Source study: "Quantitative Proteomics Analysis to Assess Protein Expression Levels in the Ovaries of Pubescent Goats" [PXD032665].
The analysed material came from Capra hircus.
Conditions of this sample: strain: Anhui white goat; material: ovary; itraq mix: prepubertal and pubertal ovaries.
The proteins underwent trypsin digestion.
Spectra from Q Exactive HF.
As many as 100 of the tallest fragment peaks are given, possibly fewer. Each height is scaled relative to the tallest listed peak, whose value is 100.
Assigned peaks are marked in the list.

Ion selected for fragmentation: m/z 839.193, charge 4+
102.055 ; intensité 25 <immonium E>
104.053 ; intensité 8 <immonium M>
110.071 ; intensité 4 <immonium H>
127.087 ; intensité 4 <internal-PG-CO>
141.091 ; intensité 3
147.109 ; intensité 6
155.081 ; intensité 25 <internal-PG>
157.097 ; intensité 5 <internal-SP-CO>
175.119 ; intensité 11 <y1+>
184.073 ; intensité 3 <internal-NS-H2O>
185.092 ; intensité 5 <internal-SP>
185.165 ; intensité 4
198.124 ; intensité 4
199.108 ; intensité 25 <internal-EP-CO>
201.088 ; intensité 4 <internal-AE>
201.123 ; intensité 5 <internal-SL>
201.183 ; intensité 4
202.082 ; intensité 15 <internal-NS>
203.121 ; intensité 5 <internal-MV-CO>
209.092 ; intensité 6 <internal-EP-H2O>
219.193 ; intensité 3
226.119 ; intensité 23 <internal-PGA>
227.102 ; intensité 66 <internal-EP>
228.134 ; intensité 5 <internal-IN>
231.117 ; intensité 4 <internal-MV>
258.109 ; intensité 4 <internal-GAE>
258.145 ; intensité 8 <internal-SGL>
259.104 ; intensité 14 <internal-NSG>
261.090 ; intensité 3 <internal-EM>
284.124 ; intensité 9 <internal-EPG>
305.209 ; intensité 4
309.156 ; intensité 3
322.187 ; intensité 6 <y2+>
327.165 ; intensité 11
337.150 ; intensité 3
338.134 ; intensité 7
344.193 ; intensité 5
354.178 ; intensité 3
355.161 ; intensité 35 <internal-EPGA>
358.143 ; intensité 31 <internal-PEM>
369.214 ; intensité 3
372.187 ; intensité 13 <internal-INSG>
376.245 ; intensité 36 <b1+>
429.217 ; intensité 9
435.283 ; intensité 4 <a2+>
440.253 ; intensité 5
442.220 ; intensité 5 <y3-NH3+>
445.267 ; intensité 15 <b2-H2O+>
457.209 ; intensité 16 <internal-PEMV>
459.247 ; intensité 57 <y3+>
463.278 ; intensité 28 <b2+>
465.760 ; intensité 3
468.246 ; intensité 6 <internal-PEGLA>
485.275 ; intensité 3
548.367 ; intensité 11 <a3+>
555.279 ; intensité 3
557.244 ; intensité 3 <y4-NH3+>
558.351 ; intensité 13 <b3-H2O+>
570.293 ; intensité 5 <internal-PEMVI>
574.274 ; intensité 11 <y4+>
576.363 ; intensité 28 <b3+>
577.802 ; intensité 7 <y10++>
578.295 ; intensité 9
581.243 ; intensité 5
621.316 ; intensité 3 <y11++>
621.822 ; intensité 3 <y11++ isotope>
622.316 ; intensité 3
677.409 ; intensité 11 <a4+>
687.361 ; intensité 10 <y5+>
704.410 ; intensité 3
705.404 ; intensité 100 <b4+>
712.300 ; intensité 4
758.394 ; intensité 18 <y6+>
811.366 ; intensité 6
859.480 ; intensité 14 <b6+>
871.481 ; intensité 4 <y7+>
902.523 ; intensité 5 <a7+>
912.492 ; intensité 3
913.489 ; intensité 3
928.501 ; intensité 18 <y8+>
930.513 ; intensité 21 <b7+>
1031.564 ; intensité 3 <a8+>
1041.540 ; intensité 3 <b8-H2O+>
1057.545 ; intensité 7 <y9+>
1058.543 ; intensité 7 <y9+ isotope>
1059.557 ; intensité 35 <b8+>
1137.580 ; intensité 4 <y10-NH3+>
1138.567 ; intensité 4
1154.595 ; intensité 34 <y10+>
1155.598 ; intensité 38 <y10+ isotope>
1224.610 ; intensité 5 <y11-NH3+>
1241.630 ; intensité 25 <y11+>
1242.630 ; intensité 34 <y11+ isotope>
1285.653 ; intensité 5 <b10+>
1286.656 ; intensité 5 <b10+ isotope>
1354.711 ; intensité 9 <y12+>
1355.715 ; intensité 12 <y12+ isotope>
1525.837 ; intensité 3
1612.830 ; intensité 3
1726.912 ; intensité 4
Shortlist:
1. (+304.21)-ASLEPGAEPEMVINSGLISPEGLAIDHFR, probability 0.90
Bonds covered: 20 of 28; Precursor neutral mass: 3352.743 Da